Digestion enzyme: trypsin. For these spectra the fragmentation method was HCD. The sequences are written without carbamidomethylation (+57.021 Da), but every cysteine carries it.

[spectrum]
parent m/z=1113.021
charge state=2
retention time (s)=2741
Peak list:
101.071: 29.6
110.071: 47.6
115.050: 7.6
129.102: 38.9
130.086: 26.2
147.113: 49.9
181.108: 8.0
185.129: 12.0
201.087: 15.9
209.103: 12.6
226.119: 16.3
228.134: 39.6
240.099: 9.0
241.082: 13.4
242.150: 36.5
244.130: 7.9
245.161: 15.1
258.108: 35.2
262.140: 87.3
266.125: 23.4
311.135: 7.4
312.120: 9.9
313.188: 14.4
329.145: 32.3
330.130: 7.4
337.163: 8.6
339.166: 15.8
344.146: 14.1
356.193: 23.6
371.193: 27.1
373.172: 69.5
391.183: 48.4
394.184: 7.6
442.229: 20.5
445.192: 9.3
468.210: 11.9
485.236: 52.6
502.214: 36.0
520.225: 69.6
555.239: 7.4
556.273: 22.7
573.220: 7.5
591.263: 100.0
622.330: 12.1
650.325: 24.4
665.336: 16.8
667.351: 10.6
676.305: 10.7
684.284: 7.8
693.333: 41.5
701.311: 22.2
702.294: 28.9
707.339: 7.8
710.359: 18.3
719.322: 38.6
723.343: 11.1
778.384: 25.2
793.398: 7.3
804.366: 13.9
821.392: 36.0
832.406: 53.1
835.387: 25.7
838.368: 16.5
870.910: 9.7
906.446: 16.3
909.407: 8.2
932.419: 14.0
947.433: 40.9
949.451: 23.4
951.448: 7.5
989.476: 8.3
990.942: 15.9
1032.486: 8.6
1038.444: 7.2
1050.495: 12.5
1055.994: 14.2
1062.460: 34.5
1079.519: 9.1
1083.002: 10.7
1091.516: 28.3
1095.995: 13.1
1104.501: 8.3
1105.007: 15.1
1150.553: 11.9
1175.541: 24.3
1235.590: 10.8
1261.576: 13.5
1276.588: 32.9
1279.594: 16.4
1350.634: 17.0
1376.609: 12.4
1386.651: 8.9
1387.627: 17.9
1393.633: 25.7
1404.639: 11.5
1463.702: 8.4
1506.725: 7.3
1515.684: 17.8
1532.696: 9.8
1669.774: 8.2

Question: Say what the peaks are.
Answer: [(591.263, "y5"), (262.140, "y2"), (520.225, "y4"), (373.172, "y3-H2O"), (832.406, "y7"), (485.236, "b4"), (147.113, "y1"), (391.183, "y3"), (110.071, "H immonium"), (693.333, "b6"), (947.433, "y8"), (228.134, "b2"), (129.102, "y1-H2O"), (719.322, "y6"), (242.150, "internal LQ"), (821.392, "b7"), (502.214, "y4-H2O"), (258.108, "internal QE"), (1062.460, "y9"), (1276.588, "y11"), (329.145, "internal QEA"), (101.071, "Q immonium"), (702.294, "y6-NH3"), (371.193, "internal LQE"), (130.086, "y1-NH3"), (835.387, "y14 2+"), (1393.633, "b12"), (1175.541, "y10"), (356.193, "b3"), (266.125, "internal HQ"), (949.451, "b8"), (556.273, "b5"), (701.311, "y6-H2O"), (442.229, "internal LQEA"), (1387.627, "y12-NH3"), (1515.684, "y13-NH3"), (665.336, "a6"), (990.942, "y17-NH3 2+"), (201.087, "internal EA"), (339.166, "b3-NH3"), (1105.007, "precursor-NH3 2+ 13C"), (313.188, "internal LQA"), (1055.994, "y18 2+"), (344.146, "internal LDD"), (932.419, "b8-NH3"), (804.366, "b7-NH3"), (1261.576, "b11-NH3"), (209.103, "internal AH"), (1050.495, "b9"), (1376.609, "b12-NH3"), (468.210, "b4-NH3"), (1404.639, "y12"), (676.305, "b6-NH3"), (312.120, "internal AEE-H2O"), (1532.696, "y13"), (870.910, "y15 2+"), (445.192, "internal TLDD"), (240.099, "internal QE-H2O"), (1386.651, "y12-H2O"), (1032.486, "b9-H2O"), (337.163, "internal AHQ"), (1104.501, "precursor-NH3 2+"), (1669.774, "y14"), (181.108, "internal AH-CO"), (244.130, "y2-H2O"), (115.050, "b1"), (394.184, "internal HQQ"), (311.135, "internal QEA-H2O"), (330.130, "internal AEE"), (793.398, "a7"), (1506.725, "b13")]

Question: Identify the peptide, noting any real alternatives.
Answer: {"[Carbamyl]-ALQEAHQQTLDDLQAEEDK": 0.99}